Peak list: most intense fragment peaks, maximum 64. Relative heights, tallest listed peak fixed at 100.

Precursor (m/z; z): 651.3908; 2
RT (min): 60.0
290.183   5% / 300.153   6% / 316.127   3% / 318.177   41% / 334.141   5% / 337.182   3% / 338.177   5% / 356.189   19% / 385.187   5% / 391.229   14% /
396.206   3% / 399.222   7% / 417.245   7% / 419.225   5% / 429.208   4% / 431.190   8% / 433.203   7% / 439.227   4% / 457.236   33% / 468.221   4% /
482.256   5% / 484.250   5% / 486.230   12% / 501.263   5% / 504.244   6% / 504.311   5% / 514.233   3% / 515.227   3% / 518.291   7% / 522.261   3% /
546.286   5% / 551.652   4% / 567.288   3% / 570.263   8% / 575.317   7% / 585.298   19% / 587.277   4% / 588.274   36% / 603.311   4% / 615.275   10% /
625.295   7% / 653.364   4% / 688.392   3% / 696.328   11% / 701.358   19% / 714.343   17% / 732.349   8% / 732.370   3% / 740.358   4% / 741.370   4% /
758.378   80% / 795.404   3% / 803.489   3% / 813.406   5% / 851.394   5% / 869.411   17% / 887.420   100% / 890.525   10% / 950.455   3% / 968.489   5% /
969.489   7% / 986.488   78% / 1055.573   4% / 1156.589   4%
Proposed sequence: IGLQSSIVIPFK 90%
PTMs: none
Chemical formula: C62H104N14O16
Calculated mass: 1300.7755 Da
Intensity explained: 5%
Fragment assignments: y3 = 391.229; b5-NH3 = 482.256; y4 = 504.311; y7 = 803.489; y8 = 890.525

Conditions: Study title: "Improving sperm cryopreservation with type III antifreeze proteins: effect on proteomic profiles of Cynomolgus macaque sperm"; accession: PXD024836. Recorded for this sample: organism: Macaca fascicularis; material: sperm. Digested with trypsin. Data acquired on timsTOF Pro.